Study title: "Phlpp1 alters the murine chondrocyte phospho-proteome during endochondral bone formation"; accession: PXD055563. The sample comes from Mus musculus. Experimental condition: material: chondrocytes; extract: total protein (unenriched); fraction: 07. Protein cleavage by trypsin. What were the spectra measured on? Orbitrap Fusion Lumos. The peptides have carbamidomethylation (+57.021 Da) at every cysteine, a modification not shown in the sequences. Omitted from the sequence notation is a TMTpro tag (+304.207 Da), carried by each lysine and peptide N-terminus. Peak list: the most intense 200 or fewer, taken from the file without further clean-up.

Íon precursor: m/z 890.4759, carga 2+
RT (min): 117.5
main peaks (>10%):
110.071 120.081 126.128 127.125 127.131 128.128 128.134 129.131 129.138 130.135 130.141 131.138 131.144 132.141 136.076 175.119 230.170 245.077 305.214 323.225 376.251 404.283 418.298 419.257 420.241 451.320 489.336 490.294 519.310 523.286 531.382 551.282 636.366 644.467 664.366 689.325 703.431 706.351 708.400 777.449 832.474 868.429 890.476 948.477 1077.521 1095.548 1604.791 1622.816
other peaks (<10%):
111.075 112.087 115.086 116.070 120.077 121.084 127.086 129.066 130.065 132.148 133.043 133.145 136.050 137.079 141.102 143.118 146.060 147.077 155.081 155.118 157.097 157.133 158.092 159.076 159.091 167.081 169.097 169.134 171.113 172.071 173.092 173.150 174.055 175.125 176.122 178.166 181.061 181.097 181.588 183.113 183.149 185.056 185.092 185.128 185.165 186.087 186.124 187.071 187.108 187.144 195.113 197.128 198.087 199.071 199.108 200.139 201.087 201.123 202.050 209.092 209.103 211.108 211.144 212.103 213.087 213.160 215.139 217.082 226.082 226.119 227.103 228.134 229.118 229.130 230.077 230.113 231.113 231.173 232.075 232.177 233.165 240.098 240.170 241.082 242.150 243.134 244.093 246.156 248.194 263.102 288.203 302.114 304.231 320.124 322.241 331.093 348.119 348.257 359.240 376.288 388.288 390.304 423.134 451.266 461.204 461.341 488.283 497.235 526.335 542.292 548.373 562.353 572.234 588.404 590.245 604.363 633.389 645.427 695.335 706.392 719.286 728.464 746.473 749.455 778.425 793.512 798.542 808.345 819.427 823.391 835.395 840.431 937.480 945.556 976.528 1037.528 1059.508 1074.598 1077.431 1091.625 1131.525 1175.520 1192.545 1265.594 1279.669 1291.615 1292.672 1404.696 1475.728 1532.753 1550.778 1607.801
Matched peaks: y1 at 175.119 | y2 at 246.156 | y3 at 359.240 | y4 at 488.283 | y5 at 706.351 | y6 at 835.395 | y7 at 948.477 | y8 at 1077.521 | y9 at 1192.545 | y10 at 1291.615 | y11 at 1404.696 | b1 at 376.251 | b2 at 489.336 | b3 at 588.404 | b4 at 703.431 | b5 at 832.474 | b6 at 945.556 | b7 at 1074.598 | b8 at 1292.672 | y1-NH3 at 158.092 | y2-NH3 at 229.130 | y5-NH3 at 689.325 | y8-H2O at 1059.508 | y9-NH3 at 1175.520 | a1 at 348.257 | a2 at 461.341 | parent++ at 890.476 | internal LEW(diox) at 461.204 | internal ELEW(diox) at 590.245 | imm R-NH3 at 112.087 | imm W at 159.091 | intact tag at 305.214 | tag reporter at 126.128 | tag reporter at 127.125 | tag reporter at 127.131 | tag reporter at 128.128 | tag reporter at 128.134 | tag reporter at 129.131 | tag reporter at 129.138 | tag reporter at 130.135 | tag reporter at 130.141 | tag reporter at 131.138 | tag reporter at 131.144 | tag reporter at 132.141 | tag reporter at 132.148 | tag reporter at 133.145 | y1 iso1 at 176.122
Best match: ALVDELEW(diox)EIAR
Reliability: 90%
Modified residues: dioxidation on W8
Elemental formula: C73[13C]7H127N17[15N]2O26
Source protein: Protein canopy homolog 2 (Cnpy2, Q9QXT0)
Location: 33-44
Neutral mass: 1778.937 Da
Stretches of unproven order: none